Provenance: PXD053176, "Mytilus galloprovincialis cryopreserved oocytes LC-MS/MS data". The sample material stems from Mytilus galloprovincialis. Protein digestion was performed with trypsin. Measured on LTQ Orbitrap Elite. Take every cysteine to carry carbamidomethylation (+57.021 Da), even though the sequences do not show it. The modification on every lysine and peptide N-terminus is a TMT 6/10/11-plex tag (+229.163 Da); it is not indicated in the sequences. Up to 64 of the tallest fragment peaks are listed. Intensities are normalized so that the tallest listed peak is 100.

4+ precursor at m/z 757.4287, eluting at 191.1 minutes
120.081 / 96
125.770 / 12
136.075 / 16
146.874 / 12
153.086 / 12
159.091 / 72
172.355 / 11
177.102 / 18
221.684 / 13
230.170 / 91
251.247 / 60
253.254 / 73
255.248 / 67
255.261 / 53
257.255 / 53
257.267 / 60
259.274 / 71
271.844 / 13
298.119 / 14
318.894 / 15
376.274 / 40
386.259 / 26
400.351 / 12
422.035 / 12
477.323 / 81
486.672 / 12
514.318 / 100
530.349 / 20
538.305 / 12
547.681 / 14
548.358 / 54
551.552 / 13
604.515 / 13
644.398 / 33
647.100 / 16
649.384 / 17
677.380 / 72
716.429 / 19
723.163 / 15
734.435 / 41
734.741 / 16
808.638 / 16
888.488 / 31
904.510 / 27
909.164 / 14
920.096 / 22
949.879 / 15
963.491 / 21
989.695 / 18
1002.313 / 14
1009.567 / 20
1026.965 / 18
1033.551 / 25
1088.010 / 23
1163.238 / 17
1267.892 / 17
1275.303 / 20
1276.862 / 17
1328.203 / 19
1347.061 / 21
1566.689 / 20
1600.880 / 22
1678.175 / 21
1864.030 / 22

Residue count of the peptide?
It has 21 residues.

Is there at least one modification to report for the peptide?
No, none to report.

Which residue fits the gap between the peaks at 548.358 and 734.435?
With a residue mass of 186.079, tryptophan (W) matches the gap of 186.077.

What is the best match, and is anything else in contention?
1. GVQYLNEIKDSAIAGFQWATK	very strong

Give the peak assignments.
F immonium (120.081); Y immonium (136.075); W immonium (159.091); tag ion (230.170); y1 (376.274); b2 (386.259); y2 (477.323); b3 (514.318); y3-H2O (530.349); y3 (548.358); a4 (649.384); b4 (677.380); y4-H2O (716.429); y4 (734.435); b6 (904.510); y6 (1009.567); b7 (1033.551); y13-NH3 (1864.030)

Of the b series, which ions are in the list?
b2, b3, b4, b6 and b7.

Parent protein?
Elongation factor 2 (MGAL_10B026869, A0A8B6EYD8), residues 652 to 672.